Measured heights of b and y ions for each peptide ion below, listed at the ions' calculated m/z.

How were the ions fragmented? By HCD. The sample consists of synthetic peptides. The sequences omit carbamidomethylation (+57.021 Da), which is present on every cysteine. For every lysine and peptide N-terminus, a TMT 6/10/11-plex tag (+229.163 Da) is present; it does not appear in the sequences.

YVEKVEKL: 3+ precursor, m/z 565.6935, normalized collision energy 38
717.471 (int. 389) y4
651.924 (int. 999) y7²⁺
621.345 (int. 500) b3
618.402 (int. 500) y3
603.860 (int. 555) b6²⁺
602.389 (int. 611) y6²⁺
539.339 (int. 333) b5²⁺
537.868 (int. 666) y5²⁺
492.302 (int. 389) b2
489.805 (int. 389) b4²⁺
489.360 (int. 555) y2
393.234 (int. 833) b1

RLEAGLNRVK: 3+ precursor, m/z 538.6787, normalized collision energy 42
1115.673 (int. 32) y8
986.631 (int. 42) y7
983.584 (int. 74) b7
869.541 (int. 64) b6
756.457 (int. 74) b5
699.435 (int. 96) b4
628.398 (int. 138) b3
619.880 (int. 64) b9²⁺
614.882 (int. 276) y9²⁺
570.346 (int. 244) b8²⁺
558.340 (int. 138) y8²⁺
493.819 (int. 361) y7²⁺
492.295 (int. 85) b7²⁺
475.344 (int. 521) y2
458.301 (int. 42) y6²⁺
435.274 (int. 53) b6²⁺
386.271 (int. 234) b1
378.732 (int. 106) b5²⁺
376.276 (int. 999) y1
350.221 (int. 42) b4²⁺
316.226 (int. 42) y3²⁺
314.703 (int. 64) b3²⁺
193.639 (int. 42) b1²⁺

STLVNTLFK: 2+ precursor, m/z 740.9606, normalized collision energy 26
1164.719 (int. 300) y8
1105.646 (int. 380) b8
1063.671 (int. 220) y7
958.577 (int. 480) b7
950.587 (int. 569) y6
851.519 (int. 999) y5
845.493 (int. 410) b6
744.445 (int. 340) b5
737.476 (int. 350) y4
636.428 (int. 360) y3
630.402 (int. 959) b4
532.339 (int. 90) y7²⁺
531.334 (int. 739) b3
523.344 (int. 759) y2
418.250 (int. 380) b2
376.276 (int. 759) y1
317.202 (int. 390) b1

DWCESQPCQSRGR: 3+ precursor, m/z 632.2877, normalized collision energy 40
1075.506 (int. 54) y9
1035.440 (int. 218) b6
907.382 (int. 509) b5
860.416 (int. 400) y7
832.361 (int. 91) b11²⁺
820.350 (int. 999) b4
775.833 (int. 836) y12²⁺
763.363 (int. 73) y6
691.307 (int. 981) b3
682.793 (int. 164) y11²⁺
602.778 (int. 91) y10²⁺
538.257 (int. 345) y9²⁺
531.276 (int. 745) b2
494.741 (int. 73) y8²⁺
475.274 (int. 91) y4
430.711 (int. 636) y7²⁺
388.242 (int. 36) y3
382.185 (int. 36) y6²⁺
345.197 (int. 963) b1
302.170 (int. 73) y5²⁺
238.140 (int. 54) y4²⁺
232.140 (int. 381) y2
175.119 (int. 527) y1

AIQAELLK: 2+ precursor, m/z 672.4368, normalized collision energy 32
1043.666 (int. 519) y7
968.598 (int. 420) b7
930.582 (int. 649) y6
855.514 (int. 589) b6
802.524 (int. 689) y5
742.430 (int. 659) b5
731.486 (int. 370) y4
613.387 (int. 340) b4
602.444 (int. 480) y3
542.350 (int. 659) b3
489.360 (int. 480) y2
414.291 (int. 819) b2
376.276 (int. 819) y1
301.207 (int. 999) b1